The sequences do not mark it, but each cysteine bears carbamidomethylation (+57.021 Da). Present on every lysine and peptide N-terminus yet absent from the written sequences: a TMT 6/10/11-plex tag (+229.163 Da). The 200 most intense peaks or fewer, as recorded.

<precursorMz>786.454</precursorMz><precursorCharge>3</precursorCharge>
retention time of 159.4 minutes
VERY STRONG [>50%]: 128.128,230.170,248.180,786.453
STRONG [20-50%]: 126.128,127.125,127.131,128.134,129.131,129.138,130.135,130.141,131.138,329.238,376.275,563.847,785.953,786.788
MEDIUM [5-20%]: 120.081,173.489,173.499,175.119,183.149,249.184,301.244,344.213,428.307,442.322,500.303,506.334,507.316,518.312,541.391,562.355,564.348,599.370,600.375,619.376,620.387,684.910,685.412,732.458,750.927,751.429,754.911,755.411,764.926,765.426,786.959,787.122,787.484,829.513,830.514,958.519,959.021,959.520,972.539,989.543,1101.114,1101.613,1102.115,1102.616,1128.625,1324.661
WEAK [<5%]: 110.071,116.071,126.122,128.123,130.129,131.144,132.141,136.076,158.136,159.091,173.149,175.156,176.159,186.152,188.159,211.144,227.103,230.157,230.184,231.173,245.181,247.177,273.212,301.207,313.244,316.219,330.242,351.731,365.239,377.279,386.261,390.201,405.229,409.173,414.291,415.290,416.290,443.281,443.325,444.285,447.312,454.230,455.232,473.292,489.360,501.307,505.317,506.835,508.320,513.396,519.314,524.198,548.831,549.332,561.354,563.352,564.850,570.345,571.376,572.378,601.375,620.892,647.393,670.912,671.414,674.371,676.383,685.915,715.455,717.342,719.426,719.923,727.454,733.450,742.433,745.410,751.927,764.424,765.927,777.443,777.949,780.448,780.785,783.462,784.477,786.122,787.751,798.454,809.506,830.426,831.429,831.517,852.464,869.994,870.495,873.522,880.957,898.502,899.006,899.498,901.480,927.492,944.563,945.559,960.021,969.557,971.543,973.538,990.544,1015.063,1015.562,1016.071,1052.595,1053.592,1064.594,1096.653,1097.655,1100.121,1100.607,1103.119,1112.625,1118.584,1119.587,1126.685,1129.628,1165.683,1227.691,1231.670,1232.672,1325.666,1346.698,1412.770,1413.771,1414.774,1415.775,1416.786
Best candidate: VLPKDDIECPLGWK
Certainty: very high
Close rivals: -
Explained intensity: 59% | Measured neutral mass: 2356.340 Da | Order not shown by the fragments: P3-D5
Fragment ions: tag reporter = 126.122 | tag reporter = 126.128 | tag reporter = 127.125 | tag reporter = 127.131 | tag reporter = 128.123 | tag reporter = 128.128 | tag reporter = 128.134 | tag reporter = 129.131 | tag reporter = 129.138 | tag reporter = 130.129 | tag reporter = 130.135 | tag reporter = 130.141 | tag reporter = 131.138 | tag reporter = 131.144 | tag reporter M+1 = 132.141 | immonium W = 159.091 | intact tag = 230.170 | intact tag M+1 = 231.173 | a1 = 301.244 | b1 = 329.238 | b1 M+1 = 330.242 | y1 = 376.275 | y1 M+1 = 377.279 | b2 = 442.322 | b2 M+1 = 443.325 | b5^2 = 506.334 | b5^2 M+1 = 506.835 | y2 = 562.355 | b6^2 = 563.847 | b6^2 M+1 = 564.348 | b6^2 M+2 = 564.850 | internal-PKD = 570.345 | y3 = 619.376 | b8^2 = 684.910 | b8^2 M+1 = 685.412 | b8^2 M+2 = 685.915 | y4 = 732.458 | b9^2 = 764.926 | b9^2 M+1 = 765.426 | b9^2 M+2 = 765.927 | precursor-18^3 = 780.448 | precursor-18^3 M+1 = 780.785 | precursor^3 = 786.453 | precursor^3 M+1 = 786.788 | precursor^3 M+2 = 787.122 | internal-PKDDI = 798.454 | y5 = 829.513 | y5 M+1 = 830.514 | y5 M+2 = 831.517 | b11^2 = 869.994 | b11^2 M+1 = 870.495 | b12^2 = 898.502 | b12^2 M+1 = 899.006 | y11-17^2 = 901.480 | internal-PKDDIE = 927.492 | y12^2 = 958.519 | y12^2 M+1 = 959.021 | y12^2 M+2 = 959.520 | y12^2 M+3 = 960.021 | y6 = 989.543 | y6 M+1 = 990.544 | y13^2 = 1015.063 | y13^2 M+1 = 1015.562 | y13^2 M+2 = 1016.071 | y7 = 1118.584 | y7 M+1 = 1119.587 | b6 = 1126.685 | y8 = 1231.670 | y8 M+1 = 1232.672 | y9 = 1346.698

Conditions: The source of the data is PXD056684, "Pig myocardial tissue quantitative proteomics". The sample was prepared from Sus scrofa domesticus. Conditions of this sample: strain: Large White; material: myocardial tissue. The proteins had been digested by trypsin. Mass spectrometer: Orbitrap Fusion. Fragmentation method: HCD.